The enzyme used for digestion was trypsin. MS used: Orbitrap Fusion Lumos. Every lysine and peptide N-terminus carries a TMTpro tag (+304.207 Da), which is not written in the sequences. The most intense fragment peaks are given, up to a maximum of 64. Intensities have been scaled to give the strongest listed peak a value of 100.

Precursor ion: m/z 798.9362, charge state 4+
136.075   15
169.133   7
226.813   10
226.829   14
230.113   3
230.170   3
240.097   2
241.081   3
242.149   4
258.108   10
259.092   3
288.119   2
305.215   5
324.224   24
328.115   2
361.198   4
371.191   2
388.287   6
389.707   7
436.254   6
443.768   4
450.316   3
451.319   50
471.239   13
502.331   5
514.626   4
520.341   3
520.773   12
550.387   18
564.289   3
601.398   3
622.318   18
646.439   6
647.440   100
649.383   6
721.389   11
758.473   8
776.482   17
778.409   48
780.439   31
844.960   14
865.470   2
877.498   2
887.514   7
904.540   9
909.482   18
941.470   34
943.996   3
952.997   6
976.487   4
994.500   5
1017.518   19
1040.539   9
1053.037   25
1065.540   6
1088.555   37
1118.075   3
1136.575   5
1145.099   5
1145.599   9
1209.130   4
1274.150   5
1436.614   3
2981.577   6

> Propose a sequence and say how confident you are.
MADVGYVSKEESEAAIQEPVK, probability 99%

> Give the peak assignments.
imm Y = 136.075; int QE-CO = 230.113; int QE-H2O = 240.097; int EE-H2O = 241.081; int IQ = 242.149; int QE = 258.108; int EE = 259.092; int SEA = 288.119; whole tag = 305.215; y3++ = 324.224; int IQE = 371.191; b1 = 436.254; y5-H2O++ = 443.768; y1 = 451.319; int SK-H2O = 502.331; int SK = 520.341; y2 = 550.387; b3 = 622.318; y3 = 647.440; int SKE = 649.383; b4 = 721.389; y4-H2O = 758.473; y4 = 776.482; b5 = 778.409; b9++ = 780.439; b10++ = 844.960; y5-NH3 = 887.514; y5 = 904.540; b11++ = 909.482; b6 = 941.470; b12-H2O++ = 943.996; b12++ = 952.997; b13++ = 1017.518; b7 = 1040.539; b14++ = 1053.037; b15++ = 1088.555; b16-NH3++ = 1136.575; b16++ = 1145.099; b16++ isotope = 1145.599; b17++ = 1209.130

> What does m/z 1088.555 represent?
m/z 1088.555: b15++, the first 15 residues (MADVGYVSKEESEAA), charge 2+.

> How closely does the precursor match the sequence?
The m/z calculates to 798.9374, so the error is -1.5 ppm.

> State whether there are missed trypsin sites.
n = 1; after K9.

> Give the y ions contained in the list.
y1, y2, y3, y4 and y5.